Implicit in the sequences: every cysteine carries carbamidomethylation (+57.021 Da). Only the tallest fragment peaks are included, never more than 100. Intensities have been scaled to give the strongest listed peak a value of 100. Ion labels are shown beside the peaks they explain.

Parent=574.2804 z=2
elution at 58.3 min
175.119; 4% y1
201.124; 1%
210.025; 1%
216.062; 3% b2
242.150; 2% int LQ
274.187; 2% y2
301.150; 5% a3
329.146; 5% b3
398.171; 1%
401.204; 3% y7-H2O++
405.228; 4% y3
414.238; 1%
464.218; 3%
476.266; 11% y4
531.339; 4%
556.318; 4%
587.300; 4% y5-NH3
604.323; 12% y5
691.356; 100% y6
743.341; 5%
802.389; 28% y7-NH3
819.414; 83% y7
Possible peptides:
1. [+43.0058]-GDLQSQAMVR [0.85]
Chemical formula: C45H78N16O17S
Theoretical neutral mass: 1146.5452 Da
Precursor mass error: +0.9 ppm
Explained intensity: 93%
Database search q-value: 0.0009
From protein: Collagen alpha-1(XIV) chain (COL14A1, Q05707)
Residues: 1608-1617
Neutral mass: 1146.546 Da

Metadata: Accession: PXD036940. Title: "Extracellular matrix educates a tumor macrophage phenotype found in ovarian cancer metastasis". Species of origin: Homo sapiens. Conditions of this sample: clinical group: ovarian cancer metastasis; extract: ECM enrichment, urea solubilization, trypsin digest. Protease: trypsin. Measured on Q Exactive.